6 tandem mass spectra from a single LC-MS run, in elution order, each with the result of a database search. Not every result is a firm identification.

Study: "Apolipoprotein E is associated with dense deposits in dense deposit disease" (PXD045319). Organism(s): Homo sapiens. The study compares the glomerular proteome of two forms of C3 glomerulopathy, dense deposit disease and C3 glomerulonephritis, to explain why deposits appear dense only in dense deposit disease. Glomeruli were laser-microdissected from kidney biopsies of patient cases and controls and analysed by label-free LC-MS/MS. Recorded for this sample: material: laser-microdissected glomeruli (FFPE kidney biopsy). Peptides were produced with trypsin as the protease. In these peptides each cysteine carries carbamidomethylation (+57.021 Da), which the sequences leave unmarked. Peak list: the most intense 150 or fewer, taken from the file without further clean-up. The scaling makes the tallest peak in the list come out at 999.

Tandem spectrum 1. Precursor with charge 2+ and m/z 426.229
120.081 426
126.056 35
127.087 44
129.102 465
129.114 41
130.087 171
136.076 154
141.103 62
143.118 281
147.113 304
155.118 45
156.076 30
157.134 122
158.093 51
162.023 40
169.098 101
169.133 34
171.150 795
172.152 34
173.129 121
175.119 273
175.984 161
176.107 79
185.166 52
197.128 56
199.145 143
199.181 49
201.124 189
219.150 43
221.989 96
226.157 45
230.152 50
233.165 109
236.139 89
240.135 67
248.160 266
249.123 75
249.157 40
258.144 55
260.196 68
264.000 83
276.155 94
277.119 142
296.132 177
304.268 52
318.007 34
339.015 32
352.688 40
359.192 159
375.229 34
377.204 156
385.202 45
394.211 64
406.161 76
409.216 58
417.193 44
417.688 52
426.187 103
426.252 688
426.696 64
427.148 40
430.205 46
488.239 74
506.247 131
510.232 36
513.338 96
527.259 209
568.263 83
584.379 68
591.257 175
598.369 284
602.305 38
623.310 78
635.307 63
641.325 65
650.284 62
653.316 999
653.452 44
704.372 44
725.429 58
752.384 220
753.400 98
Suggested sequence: VVFEQ(deam)TK
Probability: 0.99
Share of listed intensity explained: 45%; Backbone bonds with an ion: 6 of 6; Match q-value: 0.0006; Order not fixed by the main ion series: none
Peak assignments: y5 at 653.316 | a2 at 171.150 | y1-H2O at 129.102 | Imm-F at 120.081 | y1 at 147.113 | y2 at 248.160 | y6 at 752.384 | y1-NH3 at 130.087 | y3-H2O at 359.192 | y3 at 377.204 | b2 at 199.145 | int(FE) at 277.119 | y4 at 506.247 | int(FEQ(deam)) at 406.161 | int(FE-CO) at 249.123 | y4-H2O at 488.239 | y5-H2O at 635.307 | y2-H2O at 230.152 | a2 M+1 at 172.152

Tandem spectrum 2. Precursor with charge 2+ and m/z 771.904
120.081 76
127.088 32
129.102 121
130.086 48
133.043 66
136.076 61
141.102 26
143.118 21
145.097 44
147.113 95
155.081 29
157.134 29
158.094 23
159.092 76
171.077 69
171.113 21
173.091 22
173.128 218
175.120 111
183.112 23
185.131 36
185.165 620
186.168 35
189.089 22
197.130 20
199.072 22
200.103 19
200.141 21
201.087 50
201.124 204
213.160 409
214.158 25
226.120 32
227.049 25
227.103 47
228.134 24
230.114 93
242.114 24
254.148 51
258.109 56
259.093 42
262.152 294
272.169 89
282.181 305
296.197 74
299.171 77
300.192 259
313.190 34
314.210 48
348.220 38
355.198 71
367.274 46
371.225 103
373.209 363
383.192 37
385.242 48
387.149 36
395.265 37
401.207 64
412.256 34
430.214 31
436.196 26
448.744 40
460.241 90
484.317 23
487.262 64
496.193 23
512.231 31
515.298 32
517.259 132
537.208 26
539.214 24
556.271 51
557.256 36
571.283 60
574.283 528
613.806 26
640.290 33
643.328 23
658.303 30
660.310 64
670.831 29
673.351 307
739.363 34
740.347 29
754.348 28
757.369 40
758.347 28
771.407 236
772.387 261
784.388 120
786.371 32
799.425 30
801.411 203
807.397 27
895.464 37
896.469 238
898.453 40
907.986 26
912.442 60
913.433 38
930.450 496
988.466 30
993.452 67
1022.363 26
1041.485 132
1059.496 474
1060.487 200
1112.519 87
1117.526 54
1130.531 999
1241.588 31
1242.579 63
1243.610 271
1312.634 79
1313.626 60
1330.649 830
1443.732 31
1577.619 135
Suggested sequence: VLSLAQ(deam)EQVGGSPEK
Probability: 0.99
Share of listed intensity explained: 68%; Backbone bonds with an ion: 13 of 14; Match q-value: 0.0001; Order not fixed by the main ion series: P13-E14
Peak assignments: y11 at 1130.531 | y13 at 1330.649 | a2 at 185.165 | y6 at 574.283 | y9 at 930.450 | y10 at 1059.496 | b2 at 213.160 | y3 at 373.209 | y7 at 673.351 | b3-H2O at 282.181 | y12 at 1243.610 | b3 at 300.192 | int(LS-CO) at 173.128 | int(LS) at 201.124 | y8 at 801.411 | y5 at 517.259 | y10-H2O at 1041.485 | y1-H2O at 129.102 | y8-NH3 at 784.388 | y1 at 147.113 | int(EQ-CO) at 230.114 | y4 at 460.241 | y11-H2O at 1112.519 | y13-H2O at 1312.634 | int(LSL-H2O) at 296.197 | y3-H2O at 355.198 | y8^2 at 401.207 | y9-H2O at 912.442 | int(EQ) at 258.109 | y6-H2O at 556.271 | int(AQ(deam)) at 201.087 | int(LSL) at 314.210 | int(LSLA) at 385.242 | y1-NH3 at 130.086 | int(PE) at 227.103 | int(Q(deam)E) at 259.093 | y9-NH3 at 913.433 | b4-H2O at 395.265 | y6-NH3 at 557.256 | int(Q(deam)EQ) at 387.149 | a2 M+1 at 186.168 | y14 at 1443.732 | int(QV) at 228.134 | int(GSP) at 242.114 | int(LS-H2O) at 183.112 | b5 at 484.317 | int(AQ(deam)-CO) at 173.091 | int(QV-CO) at 200.141

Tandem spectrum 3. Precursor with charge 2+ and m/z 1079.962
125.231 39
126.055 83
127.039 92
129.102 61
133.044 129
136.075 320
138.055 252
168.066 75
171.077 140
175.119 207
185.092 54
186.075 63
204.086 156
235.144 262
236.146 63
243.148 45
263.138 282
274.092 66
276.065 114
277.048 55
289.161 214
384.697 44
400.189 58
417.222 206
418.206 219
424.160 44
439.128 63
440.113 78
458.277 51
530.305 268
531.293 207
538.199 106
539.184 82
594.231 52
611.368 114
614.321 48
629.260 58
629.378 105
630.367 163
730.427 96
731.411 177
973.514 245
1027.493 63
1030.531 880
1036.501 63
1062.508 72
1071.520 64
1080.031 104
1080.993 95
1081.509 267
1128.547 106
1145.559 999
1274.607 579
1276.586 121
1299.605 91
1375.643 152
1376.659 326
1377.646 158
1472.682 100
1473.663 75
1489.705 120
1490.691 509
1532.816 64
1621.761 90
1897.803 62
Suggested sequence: VYCDMN(deam)TEN(deam)GGWTVIQNR
Probability: 0.90
Share of listed intensity explained: 59%; Backbone bonds with an ion: 14 of 17; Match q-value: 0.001; Order not fixed by the main ion series: V1-Y2, C3-D4, G11-W12
Peak assignments: y10 at 1145.559 | y9 at 1030.531 | y11 at 1274.607 | y13 at 1490.691 | Imm-Y at 136.075 | b2 at 263.138 | y4 at 530.305 | a2 at 235.144 | y8 at 973.514 | y2 at 289.161 | y1 at 175.119 | y3 at 417.222 | y12 at 1375.643 | Imm-C(cam) at 133.044 | int(CD) at 276.065 | y10-NH3 at 1128.547 | b4 at 538.199 | y5 at 629.378 | y13-H2O at 1472.682 | y6 at 730.427 | y13-NH3 at 1473.663 | int(YCD) at 439.128 | a2 M+1 at 236.146 | y3-NH3 at 400.189

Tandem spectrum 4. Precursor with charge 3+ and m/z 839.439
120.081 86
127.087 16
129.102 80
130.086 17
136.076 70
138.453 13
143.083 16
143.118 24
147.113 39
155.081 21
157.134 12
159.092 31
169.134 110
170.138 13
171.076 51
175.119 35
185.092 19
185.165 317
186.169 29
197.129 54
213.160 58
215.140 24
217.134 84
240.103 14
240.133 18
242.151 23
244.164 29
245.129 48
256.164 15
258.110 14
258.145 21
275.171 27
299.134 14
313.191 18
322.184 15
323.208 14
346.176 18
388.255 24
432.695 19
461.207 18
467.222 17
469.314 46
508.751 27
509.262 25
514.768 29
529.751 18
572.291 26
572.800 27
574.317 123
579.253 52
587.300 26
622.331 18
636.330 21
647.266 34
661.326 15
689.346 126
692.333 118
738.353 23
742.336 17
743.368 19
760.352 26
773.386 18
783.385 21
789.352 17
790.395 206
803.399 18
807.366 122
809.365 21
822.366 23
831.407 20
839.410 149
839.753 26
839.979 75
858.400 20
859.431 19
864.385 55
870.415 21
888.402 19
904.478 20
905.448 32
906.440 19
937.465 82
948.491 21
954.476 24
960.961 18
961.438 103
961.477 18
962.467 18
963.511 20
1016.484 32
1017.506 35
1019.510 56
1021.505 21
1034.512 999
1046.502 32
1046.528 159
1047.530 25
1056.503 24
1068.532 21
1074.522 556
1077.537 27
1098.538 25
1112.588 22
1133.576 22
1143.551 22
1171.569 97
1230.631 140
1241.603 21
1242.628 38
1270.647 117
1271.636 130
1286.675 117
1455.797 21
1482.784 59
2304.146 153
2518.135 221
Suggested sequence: VIPSQEHLN(deam)GPLPVPFTN(deam)GEIQK
Probability: 0.98
Share of listed intensity explained: 53%; Backbone bonds with an ion: 14 of 22; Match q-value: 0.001; Order not fixed by the main ion series: V1-I2, P3-L8, G10-P11, G19-E20
Peak assignments: y9 at 1034.512 | a2 at 185.165 | y7 at 790.395 | y21 at 2304.146 | y11 at 1230.631 | y6 at 689.346 | y5 at 574.317 | int(PSQEHL) at 692.333 | b12 at 1286.675 | int(PV-CO) at 169.134 | Imm-F at 120.081 | int(PF-CO) at 217.134 | y8 at 937.465 | y1-H2O at 129.102 | b14 at 1482.784 | b2 at 213.160 | b9 at 1019.510 | int(PV) at 197.129 | int(PSQEH) at 579.253 | int(PF) at 245.129 | y1 at 147.113 | y9-NH3 at 1017.506 | int(PFTN(deam)GE) at 647.266 | y9-H2O at 1016.484 | a2 M+1 at 186.169 | y2 at 275.171 | y9-H2O^2 at 508.751 | b11^2 at 587.300 | b20-NH3^2 at 1056.503 | y3 at 388.255 | int(IQ) at 242.151 | y21-H2O^2 at 1143.551 | y10 at 1133.576 | y2-NH3 at 258.145 | int(GP) at 155.081 | b6-H2O at 636.330 | b8 at 904.478 | int(PS) at 185.092 | int(PFT) at 346.176 | b7-H2O at 773.386 | y1-NH3 at 130.086 | int(GP-CO) at 127.087 | int(QE) at 258.110 | int(PV-CO) M+1 at 170.138

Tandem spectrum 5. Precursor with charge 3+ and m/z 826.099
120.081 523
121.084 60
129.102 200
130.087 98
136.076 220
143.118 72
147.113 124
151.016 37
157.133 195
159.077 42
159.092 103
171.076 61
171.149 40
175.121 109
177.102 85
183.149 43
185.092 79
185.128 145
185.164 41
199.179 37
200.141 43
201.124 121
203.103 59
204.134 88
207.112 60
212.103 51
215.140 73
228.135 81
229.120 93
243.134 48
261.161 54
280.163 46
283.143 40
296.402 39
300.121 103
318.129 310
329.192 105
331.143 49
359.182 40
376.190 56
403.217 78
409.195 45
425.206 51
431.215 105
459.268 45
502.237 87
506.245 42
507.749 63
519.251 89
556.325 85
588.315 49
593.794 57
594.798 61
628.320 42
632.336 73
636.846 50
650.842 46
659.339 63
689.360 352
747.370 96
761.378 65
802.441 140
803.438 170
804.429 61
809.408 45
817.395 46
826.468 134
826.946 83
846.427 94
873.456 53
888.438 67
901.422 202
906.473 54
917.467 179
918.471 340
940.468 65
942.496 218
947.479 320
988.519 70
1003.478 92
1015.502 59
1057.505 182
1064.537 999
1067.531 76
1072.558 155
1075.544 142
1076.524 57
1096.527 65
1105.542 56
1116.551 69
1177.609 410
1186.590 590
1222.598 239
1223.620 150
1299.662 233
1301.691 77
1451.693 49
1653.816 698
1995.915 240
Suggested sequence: AITPPHPASQ(deam)ANIIFDITEGNLR
Probability: 0.65
Other possibilities: AITPPHPASQAN(deam)IIFDITEGNLR (0.10)
Positional isomers that this scan does not fully resolve.
Peak assignments, assuming the first: y9 at 1064.537 | b12 at 1186.590 | Imm-F at 120.081 | y10 at 1177.609 | y6 at 689.360 | b13 at 1299.662 | a2 at 157.133 | y8 at 917.467 | b11 at 1072.558 | b2 at 185.128 | y7 at 802.441 | y1 at 175.121 | y15^2 at 846.427 | Imm-F M+1 at 121.084 | b12^2 at 593.794 | int(IFD) at 376.190 | y16-NH3^2 at 873.456 | y11-H2O^2 at 636.846 | y5 at 588.315 | y4 at 459.268

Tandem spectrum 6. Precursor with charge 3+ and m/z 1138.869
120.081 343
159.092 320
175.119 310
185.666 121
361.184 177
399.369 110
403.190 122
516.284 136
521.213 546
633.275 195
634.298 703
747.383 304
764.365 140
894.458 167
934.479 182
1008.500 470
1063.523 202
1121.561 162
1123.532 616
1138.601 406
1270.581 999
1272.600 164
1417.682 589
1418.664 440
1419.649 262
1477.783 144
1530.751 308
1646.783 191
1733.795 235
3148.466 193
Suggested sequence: M(ox)TPFSAIGLELWSMTSDIFFDNFIICADR as its M+1 isotope
Probability: 0.80
Other possibilities: MTP(ox)FSAIGLELWSMTSDIFFDNFIICADR as its M+1 isotope (0.20)
Positional isomers that this scan does not fully resolve.
Peak assignments, assuming the first: y10 at 1270.581 | y5 at 634.298 | y9 at 1123.532 | y11 at 1417.682 | y4 at 521.213 | y8 at 1008.500 | Imm-F at 120.081 | Imm-W at 159.092 | y1 at 175.119 | y12 at 1530.751 | y6 at 747.383 | b10 at 1063.523 | b6-H2O at 633.275 | y27-NH3 at 3148.466 | b9 at 934.479 | y3 at 361.184 | y7 at 894.458 | b7 at 764.365 | int(PFSAI) at 516.284